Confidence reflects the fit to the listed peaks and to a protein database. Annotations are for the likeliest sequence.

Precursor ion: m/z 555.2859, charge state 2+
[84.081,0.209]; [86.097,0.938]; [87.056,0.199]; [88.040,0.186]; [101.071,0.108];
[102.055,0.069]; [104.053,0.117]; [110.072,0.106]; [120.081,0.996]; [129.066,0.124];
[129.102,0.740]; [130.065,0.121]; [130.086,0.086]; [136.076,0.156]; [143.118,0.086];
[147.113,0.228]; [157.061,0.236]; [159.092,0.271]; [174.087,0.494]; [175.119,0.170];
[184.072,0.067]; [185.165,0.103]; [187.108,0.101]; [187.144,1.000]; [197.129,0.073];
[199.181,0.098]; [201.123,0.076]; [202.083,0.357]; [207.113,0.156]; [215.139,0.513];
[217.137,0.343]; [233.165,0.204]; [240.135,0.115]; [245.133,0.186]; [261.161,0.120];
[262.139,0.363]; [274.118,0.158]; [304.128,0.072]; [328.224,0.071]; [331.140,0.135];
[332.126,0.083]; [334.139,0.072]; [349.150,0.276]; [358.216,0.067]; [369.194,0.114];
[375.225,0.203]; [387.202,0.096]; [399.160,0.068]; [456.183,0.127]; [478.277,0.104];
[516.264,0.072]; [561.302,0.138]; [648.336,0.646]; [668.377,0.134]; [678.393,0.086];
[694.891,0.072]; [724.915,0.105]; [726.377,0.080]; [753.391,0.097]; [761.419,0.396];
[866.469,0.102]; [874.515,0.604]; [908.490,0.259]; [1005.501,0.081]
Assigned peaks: imm K-NH3 = 84.081; imm L/I = 86.097; a1 = 87.056; imm D = 88.040; imm F = 120.081; y1-H2O = 129.102; y1-NH3 = 130.086; y1 = 147.113; imm W = 159.092; a2 = 174.087; b2-H2O = 184.072; int. IS = 201.123; b2 = 202.083; int. FI-CO = 233.165; int. FI = 261.161; y2 = 262.139; int. SW = 274.118; b3-H2O = 331.140; b3-NH3 = 332.126; b3 = 349.150; int. ISW-H2O = 369.194; y3 = 375.225; int. ISW = 387.202; y4 = 561.302; y5 = 648.336; y6 = 761.419; y7 = 908.490
Plausible peptides:
- NSFISWIDK | 99%
Modified residues: none | Elemental formula: C52H76N12O15 | Calculated mass: 1108.5553 Da | Matched intensity: 57% | Backbone bonds with an ion: 7 of 8 | Measured neutral mass: 1108.557 Da | Residues whose order the peaks leave open: N1-S2

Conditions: Cleaved with trypsin. Spectra were acquired on Q Exactive HF.